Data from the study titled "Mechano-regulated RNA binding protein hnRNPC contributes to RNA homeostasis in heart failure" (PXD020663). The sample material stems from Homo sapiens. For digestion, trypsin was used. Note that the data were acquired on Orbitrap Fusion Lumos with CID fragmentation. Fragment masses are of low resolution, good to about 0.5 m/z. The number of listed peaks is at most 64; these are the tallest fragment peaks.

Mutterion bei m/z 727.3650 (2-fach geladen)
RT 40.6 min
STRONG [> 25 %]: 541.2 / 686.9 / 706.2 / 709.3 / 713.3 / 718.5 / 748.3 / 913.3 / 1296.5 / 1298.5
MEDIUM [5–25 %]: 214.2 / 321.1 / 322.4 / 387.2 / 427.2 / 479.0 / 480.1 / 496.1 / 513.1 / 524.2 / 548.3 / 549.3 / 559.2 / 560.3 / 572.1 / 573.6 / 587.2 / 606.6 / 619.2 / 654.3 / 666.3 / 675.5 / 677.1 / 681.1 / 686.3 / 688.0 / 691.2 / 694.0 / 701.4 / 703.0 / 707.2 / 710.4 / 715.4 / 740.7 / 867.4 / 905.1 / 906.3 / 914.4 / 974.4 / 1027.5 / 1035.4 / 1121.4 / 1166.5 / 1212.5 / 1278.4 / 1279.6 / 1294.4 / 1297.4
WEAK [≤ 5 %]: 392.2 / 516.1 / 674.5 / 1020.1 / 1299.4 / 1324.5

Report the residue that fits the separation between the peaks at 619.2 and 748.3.
Taking the difference yields 129.1, in agreement with glutamate (E), residue mass 129.0.

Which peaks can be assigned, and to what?
y4 at 480.1, y6 +PE at 706.2, y8 +AE at 906.3, y9 +E at 1035.4, b2 +(tmtpro)-NE at 548.3, b3 +A at 619.2, b4 +E at 748.3, b6 +PE at 974.4, b7 +F at 1121.4, b9 +AS at 1279.6, precursor-18^2+ at 718.5, y6 13C at 707.2

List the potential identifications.
(tmtpro)-NEAEPEFASR
Confidence: 99%

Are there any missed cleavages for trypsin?
It has none.

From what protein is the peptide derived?
Dystrophin (DMD, P11532), residues 1117 to 1126.